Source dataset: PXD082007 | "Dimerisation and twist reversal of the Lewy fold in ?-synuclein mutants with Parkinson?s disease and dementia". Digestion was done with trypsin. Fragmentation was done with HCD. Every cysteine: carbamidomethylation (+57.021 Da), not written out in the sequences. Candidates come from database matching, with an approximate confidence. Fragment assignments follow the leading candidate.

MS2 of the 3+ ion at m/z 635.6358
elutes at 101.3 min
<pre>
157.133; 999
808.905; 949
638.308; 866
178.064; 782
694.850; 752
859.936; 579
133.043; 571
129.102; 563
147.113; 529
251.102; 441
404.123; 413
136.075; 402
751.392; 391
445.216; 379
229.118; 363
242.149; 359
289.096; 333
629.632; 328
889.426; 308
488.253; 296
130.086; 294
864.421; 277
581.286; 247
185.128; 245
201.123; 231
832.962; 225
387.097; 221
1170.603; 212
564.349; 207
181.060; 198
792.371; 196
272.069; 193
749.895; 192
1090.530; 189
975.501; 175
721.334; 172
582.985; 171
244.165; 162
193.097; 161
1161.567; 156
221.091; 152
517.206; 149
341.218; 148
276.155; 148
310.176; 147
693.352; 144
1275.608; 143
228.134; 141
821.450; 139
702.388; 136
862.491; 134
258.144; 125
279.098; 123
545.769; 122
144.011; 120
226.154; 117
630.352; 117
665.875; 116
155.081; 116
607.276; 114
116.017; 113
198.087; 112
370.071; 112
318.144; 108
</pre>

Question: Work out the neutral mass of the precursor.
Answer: 1903.886 Da, calculated as (m/z − 1.00728) × 3.

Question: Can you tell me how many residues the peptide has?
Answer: 16 residues in total.

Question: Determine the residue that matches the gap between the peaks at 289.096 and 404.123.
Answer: Gap of 115.027 observed, consistent with residue mass 115.027 for aspartate (D).

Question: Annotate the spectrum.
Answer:
y14++: 808.905
y11++: 638.308
y12++: 694.850
a1: 133.043
y1-H2O: 129.102
y1: 147.113
b3: 404.123
y13++: 751.392
internal DL: 229.118
internal LQ: 242.149
b2: 289.096
precursor-H2O+++: 629.632
y8++: 488.253
y1-NH3: 130.086
y15-NH3++: 864.421
y10++: 581.286
internal DL-CO: 201.123
b3-NH3: 387.097
b2-NH3: 272.069
y9: 1090.530
y8: 975.501
y10: 1161.567
b4: 517.206
internal LLN: 341.218
y2: 276.155
y11: 1275.608
internal LN: 228.134
y6: 702.388
y2-H2O: 258.144
y9++: 545.769

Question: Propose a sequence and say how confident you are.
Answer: CQDLLNADCLQRAAEK [99%]

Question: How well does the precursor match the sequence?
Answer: We calculate m/z 635.6366, so the error is -1.3 ppm.

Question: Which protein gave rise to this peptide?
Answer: Protein unc-13 homolog A (UNC13A, Q9UPW8), residues 595 to 610; number of other genes with the same peptide: 2.

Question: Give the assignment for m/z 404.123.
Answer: The peak at m/z 404.123 is assigned to b3, which represents the first 3 residues (CQD), charge 1+.

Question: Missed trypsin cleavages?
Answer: Total missed: 1 (after R12).